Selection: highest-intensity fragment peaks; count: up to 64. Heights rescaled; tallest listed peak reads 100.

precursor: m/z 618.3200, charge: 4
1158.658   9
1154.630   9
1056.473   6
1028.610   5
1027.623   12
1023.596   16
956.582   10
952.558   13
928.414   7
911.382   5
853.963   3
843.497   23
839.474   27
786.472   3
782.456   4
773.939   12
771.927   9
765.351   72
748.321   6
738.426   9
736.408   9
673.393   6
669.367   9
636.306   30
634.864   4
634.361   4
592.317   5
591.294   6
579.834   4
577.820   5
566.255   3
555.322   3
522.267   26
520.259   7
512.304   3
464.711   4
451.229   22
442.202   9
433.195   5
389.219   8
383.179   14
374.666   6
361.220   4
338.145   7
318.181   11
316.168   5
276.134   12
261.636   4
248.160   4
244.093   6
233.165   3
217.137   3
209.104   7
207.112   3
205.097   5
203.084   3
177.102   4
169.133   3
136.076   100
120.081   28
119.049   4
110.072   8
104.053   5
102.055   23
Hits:
  HAELANEYAGFLMALGLNGHLTK | confident
Mods: none
Chemical formula: C111H172N30O32S
Monoisotopic mass: 2469.2475 Da
Mass error: +1.4 ppm
Bond coverage: 18 of 22
Organism: Homo sapiens
Neutral mass: 2469.251 Da
Identified fragments: 102.06 [immonium E] | 104.05 [immonium M] | 110.07 [immonium H] | 120.08 [immonium F] | 136.08 [immonium Y] | 177.10 [internal-GF-28] | 203.08 [internal-MA] | 205.10 [internal-GF] | 209.10 [b2] | 244.09 [internal-NE] | 248.16 [y2] | 261.64 [b5^2] | 276.13 [internal-AGF] | 316.17 [internal-LMA] | 318.18 [internal-GFL] | 338.15 [b3] | 374.67 [b7-17^2] | 383.18 [b7^2] | 389.22 [internal-AGFL] | 451.23 [b4] | 464.71 [b8^2] | 512.30 [y10^2] | 522.27 [b5] | 555.32 [y5] | 577.82 [y11^2] | 634.36 [y12^2] | 634.86 [y12^2 13C] | 636.31 [b6] | 669.37 [y6] | 736.41 [y14^2] | 748.32 [b7-17] | 765.35 [b7] | 771.93 [y15^2] | 782.46 [y7] | 839.47 [y8] | 911.38 [b8-17] | 928.41 [b8] | 952.56 [y9] | 1023.60 [y10] | 1056.47 [b10] | 1154.63 [y11]

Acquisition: Origin (species): Homo sapiens. The sample: strain: Jurkat; extract: K-GG peptide immunoprecipitation; method: SILAC triple labelling (light/medium/heavy), basic reversed-phase fractionation; fraction: basic reversed-phase fraction 1. The proteins were cleaved with trypsin. Fragmentation technique: HCD.